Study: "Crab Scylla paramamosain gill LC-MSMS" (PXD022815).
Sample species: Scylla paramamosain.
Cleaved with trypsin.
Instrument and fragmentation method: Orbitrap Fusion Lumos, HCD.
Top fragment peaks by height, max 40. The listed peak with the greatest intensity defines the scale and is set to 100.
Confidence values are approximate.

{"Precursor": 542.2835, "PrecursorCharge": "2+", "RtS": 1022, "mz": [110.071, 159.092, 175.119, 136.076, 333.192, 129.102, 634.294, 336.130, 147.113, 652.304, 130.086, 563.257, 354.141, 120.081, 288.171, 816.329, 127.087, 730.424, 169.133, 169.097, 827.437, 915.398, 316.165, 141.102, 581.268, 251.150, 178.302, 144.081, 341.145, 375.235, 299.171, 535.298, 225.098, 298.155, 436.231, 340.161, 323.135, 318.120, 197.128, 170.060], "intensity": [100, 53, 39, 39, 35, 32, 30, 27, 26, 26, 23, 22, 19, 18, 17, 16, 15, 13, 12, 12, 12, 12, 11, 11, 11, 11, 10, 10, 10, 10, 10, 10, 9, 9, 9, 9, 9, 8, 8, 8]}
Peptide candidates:
1. ESHLNAVWK: very strong, 99%
Intensity explained: 61%; Backbone bonds with an ion: 5 of 8; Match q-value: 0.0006; Order not fixed by the main ion series: E1-H3, L4-N5
Assigned peaks: y1 +K (147.11); y2 +W (333.19); y6 (730.42); b3 +ESH (354.14); b5 +LN (581.27); b6 +A (652.30); y1-H2O (129.10); y1-NH3 (130.09); y2-NH3 (316.17); b3-H2O (336.13); b5-H2O (563.26); b6-H2O (634.29); internal SH (225.10); internal HL (251.15); internal LNA (299.17); internal HLNA (436.23); H immonium (110.07); W immonium (159.09)